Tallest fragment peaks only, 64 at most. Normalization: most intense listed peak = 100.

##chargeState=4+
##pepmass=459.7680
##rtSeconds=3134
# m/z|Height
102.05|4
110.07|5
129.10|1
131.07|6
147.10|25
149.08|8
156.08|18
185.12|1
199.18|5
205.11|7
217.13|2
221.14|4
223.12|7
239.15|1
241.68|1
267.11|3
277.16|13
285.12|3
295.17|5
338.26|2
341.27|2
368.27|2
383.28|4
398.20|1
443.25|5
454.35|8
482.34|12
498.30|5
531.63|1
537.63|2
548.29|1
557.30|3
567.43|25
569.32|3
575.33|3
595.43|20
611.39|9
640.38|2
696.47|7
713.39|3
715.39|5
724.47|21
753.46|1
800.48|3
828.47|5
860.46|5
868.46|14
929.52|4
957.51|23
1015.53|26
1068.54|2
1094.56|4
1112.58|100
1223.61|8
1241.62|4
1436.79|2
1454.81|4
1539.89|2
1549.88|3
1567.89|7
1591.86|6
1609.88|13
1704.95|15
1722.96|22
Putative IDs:
1. LIRVIEPFSRVQIEH, 99%
PTMs: none | Matched intensity: 66% | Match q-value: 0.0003 | Organism: Bos taurus | Neutral mass: 1835.043 Da
Explained peaks: {"immonium E": 102.05, "immonium H": 110.07, "y1": 156.08, "a2": 199.18, "b4++": 241.68, "y2-H2O": 267.11, "y2": 285.12, "b3": 383.28, "y3": 398.20, "a4": 454.35, "b4": 482.34, "internal-RVIE": 498.30, "a5": 567.43, "b5": 595.43, "a6": 696.47, "internal-PFSRVQ": 715.39, "b6": 724.47, "y7": 868.46, "y8": 1015.53, "y9-H2O": 1094.56, "y9": 1112.58, "y10-H2O": 1223.61, "y10": 1241.62, "y13-H2O": 1591.86, "y13": 1609.88, "y14-H2O": 1704.95, "y14": 1722.96}

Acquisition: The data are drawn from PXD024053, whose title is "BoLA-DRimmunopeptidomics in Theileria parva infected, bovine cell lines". Sample origin: Bos taurus. No digest: the peptides were measured without adding a protease.